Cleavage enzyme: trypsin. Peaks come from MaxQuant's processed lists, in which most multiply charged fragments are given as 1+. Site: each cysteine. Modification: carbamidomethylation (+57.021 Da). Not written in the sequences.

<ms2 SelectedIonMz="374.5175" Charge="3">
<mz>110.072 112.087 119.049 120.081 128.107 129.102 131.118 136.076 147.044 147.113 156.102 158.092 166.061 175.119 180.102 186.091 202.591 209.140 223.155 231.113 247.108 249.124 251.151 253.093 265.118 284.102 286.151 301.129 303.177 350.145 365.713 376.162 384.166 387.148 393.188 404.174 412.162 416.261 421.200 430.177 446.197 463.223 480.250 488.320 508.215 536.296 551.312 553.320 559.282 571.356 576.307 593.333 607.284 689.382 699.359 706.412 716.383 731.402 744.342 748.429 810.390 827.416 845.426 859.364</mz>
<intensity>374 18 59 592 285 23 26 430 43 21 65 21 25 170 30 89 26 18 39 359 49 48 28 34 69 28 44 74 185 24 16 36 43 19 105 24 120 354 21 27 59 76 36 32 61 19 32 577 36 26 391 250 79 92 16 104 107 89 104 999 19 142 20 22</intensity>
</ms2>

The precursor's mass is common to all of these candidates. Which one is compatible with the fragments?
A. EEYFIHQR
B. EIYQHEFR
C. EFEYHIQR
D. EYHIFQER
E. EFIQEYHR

C, sequence EFEYHIQR. Matched b and y ion counts: 3 for A, 1 for B, 6 for C, 2 for D and 2 for E.

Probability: 99%
Identified fragments: y1+ 175.12 | y2+ 303.18 | y3+ 416.26 | y4+ 553.32 | y5+ 716.38 | y6+ 845.43 | y1-NH3+ 158.09 | y2-NH3+ 286.15 | y4-NH3+ 536.30 | y5-NH3+ 699.36 | y6-H2O+ 827.42 | a2+ 249.12 | internal HI-CO 223.16 | internal HI 251.15 | internal YH 301.13 | immonium H 110.07 | immonium R-NH3 112.09 | immonium F 120.08 | immonium Y 136.08